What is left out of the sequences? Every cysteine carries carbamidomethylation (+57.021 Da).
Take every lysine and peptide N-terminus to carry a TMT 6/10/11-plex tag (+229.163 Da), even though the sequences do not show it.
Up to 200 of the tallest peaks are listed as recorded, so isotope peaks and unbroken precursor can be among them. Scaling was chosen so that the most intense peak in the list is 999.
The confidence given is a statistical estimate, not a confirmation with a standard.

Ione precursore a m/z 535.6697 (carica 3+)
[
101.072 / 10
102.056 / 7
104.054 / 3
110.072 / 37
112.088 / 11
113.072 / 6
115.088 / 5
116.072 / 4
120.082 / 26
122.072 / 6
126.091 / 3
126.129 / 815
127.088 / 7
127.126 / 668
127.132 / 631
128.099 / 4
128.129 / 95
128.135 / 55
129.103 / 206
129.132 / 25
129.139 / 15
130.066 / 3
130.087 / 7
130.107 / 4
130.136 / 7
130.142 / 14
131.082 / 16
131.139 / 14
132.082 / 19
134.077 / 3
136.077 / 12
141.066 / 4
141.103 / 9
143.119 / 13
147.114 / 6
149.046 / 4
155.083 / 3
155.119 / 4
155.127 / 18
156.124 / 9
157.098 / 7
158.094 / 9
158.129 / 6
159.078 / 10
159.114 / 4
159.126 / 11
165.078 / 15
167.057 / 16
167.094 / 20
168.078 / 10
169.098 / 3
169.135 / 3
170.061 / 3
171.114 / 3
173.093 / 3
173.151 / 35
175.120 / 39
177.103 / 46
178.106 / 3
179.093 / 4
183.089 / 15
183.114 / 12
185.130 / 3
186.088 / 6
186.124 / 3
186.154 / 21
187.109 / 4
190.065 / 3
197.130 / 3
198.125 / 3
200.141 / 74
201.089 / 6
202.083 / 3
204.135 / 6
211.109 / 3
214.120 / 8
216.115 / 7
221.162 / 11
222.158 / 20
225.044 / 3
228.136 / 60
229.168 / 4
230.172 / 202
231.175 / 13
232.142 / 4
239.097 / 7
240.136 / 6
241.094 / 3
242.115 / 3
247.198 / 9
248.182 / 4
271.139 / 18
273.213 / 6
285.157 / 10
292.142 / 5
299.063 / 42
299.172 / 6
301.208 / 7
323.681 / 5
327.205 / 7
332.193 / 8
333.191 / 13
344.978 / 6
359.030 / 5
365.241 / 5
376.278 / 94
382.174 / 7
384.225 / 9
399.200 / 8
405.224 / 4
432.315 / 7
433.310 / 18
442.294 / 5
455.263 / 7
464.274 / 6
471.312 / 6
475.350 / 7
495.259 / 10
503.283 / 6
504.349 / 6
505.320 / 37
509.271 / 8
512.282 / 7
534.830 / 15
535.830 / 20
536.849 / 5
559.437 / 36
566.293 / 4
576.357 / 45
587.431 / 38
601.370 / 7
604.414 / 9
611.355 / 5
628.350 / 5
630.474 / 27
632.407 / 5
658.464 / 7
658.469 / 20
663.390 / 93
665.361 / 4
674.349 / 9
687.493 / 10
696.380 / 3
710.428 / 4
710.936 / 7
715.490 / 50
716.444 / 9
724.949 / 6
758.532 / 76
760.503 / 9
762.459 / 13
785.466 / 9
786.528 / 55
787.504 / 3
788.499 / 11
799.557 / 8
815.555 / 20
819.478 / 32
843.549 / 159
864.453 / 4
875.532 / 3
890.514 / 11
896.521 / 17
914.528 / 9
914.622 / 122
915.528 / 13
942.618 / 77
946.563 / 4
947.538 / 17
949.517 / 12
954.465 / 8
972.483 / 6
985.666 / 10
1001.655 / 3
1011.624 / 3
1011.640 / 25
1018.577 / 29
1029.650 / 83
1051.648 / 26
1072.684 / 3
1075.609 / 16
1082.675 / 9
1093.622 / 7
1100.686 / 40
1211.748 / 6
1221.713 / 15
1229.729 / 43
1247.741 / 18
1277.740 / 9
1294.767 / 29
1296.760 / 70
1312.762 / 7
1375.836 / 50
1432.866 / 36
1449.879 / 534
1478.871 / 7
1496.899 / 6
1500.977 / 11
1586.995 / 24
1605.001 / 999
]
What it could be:
1) KAGAGVSAEK [0.99]
Modified residues: only the fixed ones
Formula: C62[13C]12H128N15[15N]3O20
Precursor error: +0.4 ppm
Matched intensity: 68%
Cleavages seen: 9 of 9
From protein: Protein RecA (recA, Q0KE78)
Protein positions: 5-14
Organism: Cupriavidus necator
Precursor neutral mass: 1603.987 Da
Order taken from the database: none
Ions assigned: 102.056 (imm(E)) | 126.129 (tag reporter) | 127.126 (tag reporter) | 127.132 (tag reporter) | 128.129 (tag reporter) | 128.135 (tag reporter) | 129.132 (tag reporter) | 129.139 (tag reporter) | 130.136 (tag reporter) | 130.142 (tag reporter) | 131.139 (tag reporter) | 186.088 (GAG internal) | 228.136 (AGV internal) | 230.172 (tag ion) | 231.175 (tag ion M+1) | 285.157 (GAGV internal) | 376.278 (y1) | 505.320 (y2) | 559.437 (a1) | 576.357 (y3) | 587.431 (b1) | 630.474 (a2) | 658.469 (b2) | 663.390 (y4) | 687.493 (a3) | 715.490 (b3) | 758.532 (a4) | 762.459 (y5) | 786.528 (b4) | 815.555 (a5) | 819.478 (y6) | 843.549 (b5) | 890.514 (y7) | 914.622 (a6) | 942.618 (b6) | 947.538 (y8) | 1001.655 (a7) | 1011.640 (b7-H2O) | 1018.577 (y9) | 1029.650 (b7) | 1082.675 (b8-H2O) | 1100.686 (b8) | 1229.729 (b9) | 1605.001 (precursor)

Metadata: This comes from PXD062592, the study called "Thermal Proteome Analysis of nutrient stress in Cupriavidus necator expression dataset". The sample was prepared from Cupriavidus necator H16. Recorded for this sample: strain: H16; material: cells. The digesting enzyme was trypsin. The instrument was Q Exactive. These are deconvoluted peaks, so an ion of higher charge, the precursor included, can appear at its 1+ m/z.